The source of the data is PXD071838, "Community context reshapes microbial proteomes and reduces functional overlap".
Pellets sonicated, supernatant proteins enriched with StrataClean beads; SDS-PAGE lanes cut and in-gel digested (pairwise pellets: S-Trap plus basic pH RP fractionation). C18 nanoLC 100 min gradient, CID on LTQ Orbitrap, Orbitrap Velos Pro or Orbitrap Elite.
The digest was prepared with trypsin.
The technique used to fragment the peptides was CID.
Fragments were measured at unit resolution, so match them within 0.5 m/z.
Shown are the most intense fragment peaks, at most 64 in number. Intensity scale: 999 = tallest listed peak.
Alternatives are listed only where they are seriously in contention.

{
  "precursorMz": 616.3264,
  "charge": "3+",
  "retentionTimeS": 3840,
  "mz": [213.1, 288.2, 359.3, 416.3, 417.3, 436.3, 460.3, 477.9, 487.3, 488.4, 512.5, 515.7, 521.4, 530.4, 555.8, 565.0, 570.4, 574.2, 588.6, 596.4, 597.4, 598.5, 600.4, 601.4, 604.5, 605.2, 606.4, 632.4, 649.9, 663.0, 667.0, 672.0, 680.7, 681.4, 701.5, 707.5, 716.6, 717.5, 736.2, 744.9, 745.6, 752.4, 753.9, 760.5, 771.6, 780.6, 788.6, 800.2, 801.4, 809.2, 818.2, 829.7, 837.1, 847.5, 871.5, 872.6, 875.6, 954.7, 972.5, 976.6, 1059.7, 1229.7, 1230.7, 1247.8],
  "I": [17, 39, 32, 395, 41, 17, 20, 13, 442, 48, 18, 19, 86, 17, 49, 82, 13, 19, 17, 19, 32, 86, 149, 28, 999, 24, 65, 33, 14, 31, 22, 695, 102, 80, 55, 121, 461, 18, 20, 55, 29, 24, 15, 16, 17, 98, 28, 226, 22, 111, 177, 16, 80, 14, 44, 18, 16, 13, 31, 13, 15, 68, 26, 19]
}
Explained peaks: 288.2 is y2 | 359.3 is y3 | 416.3 is y4 | 417.3 is y4 13C | 487.3 is y5 | 488.4 is y5 13C | 521.4 is b11-H2O(2+) | 565.0 is b12-H2O(2+) | 600.4 is y6 | 601.4 is y6 13C | 672.0 is b14-H2O(2+) | 680.7 is b14(2+) | 701.5 is y7 | 707.5 is b15-H2O(2+) | 716.6 is b15(2+) | 744.9 is b16(2+) | 780.6 is b17(2+) or y16-H2O(2+) | 788.6 is y8 | 800.2 is b8 | 801.4 is b8 13C | 809.2 is y17-H2O(2+) | 818.2 is y17(2+) | 837.1 is b18(2+) | 871.5 is b9 | 872.6 is b9 13C | 972.5 is b10 | 1229.7 is b13-H2O | 1230.7 is b13-H2O 13C
Rank 1: VLGGADTWATSSTIAGAIR
Confidence: confident, 99%
Modified residues: none
Monoisotopic mass: 1845.9585 Da
Precursor error: -0.6 ppm
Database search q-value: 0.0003
Precursor neutral mass: 1845.957 Da
Stretches of unproven order: V1-L2, G3-W8